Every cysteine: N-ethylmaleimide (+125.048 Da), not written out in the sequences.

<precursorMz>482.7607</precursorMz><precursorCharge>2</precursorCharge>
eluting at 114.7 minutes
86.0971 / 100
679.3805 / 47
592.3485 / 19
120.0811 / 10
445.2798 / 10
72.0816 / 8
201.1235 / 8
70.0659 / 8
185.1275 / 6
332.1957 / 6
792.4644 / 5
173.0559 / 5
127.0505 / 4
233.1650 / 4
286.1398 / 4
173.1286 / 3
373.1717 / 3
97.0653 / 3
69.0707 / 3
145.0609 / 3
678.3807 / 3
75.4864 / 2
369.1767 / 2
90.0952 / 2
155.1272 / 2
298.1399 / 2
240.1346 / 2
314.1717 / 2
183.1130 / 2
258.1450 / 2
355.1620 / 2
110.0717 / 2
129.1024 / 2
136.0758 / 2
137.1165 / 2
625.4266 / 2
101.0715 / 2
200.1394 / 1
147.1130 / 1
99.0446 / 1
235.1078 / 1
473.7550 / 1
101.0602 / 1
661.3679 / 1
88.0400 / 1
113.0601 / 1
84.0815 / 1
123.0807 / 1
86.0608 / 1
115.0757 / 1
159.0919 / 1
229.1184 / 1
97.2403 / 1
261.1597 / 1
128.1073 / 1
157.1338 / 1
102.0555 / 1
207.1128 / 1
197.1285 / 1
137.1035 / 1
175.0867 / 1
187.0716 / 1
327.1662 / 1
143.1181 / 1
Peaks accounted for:
| m/z | ion |
|---|---|
| 185.1275 | y1 |
| 332.1957 | y2 |
| 445.2798 | y3 |
| 592.3485 | y4 |
| 679.3805 | y5 |
| 792.4644 | y6 |
| 173.0559 | b2 |
| 286.1398 | b3 |
| 373.1717 | b4 |
| 661.3679 | y5-H2O |
| 355.1620 | b4-H2O |
| 145.0609 | a2 |
| 258.1450 | a3 |
| 473.7550 | p-H2O++ |
| 173.1286 | internal-IS-CO |
| 183.1130 | internal-IS-H2O |
| 201.1235 | internal-IS |
| 207.1128 | internal-SF-CO |
| 229.1184 | internal-DI |
| 233.1650 | internal-FL-CO |
| 235.1078 | internal-SF |
| 261.1597 | internal-FL |
| 86.0971 | imm(L/I) |
| 88.0400 | imm(D) |
| 120.0811 | imm(F) |
Match: GDISFLFR(+10.01) (0.99)
Mods: a heavy SILAC label on R8 | Chemical formula: C39[13C]6H67N7[15N]4O12 | Intensity explained: 76% | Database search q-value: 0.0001 | Organism: Drosophila melanogaster | Measured neutral mass: 963.507 Da | Order not fixed by the main ion series: G1-D2

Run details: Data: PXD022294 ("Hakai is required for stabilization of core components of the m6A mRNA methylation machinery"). This sample is of Drosophila melanogaster origin. Recorded for this sample: strain: S2R+; material: cells; silac mix: Hakai knockdown (heavy) vs lacZ control knockdown (light), forward. Proteolysis was carried out with trypsin. The fragmentation method was HCD, and the measurements were made on Q Exactive Plus.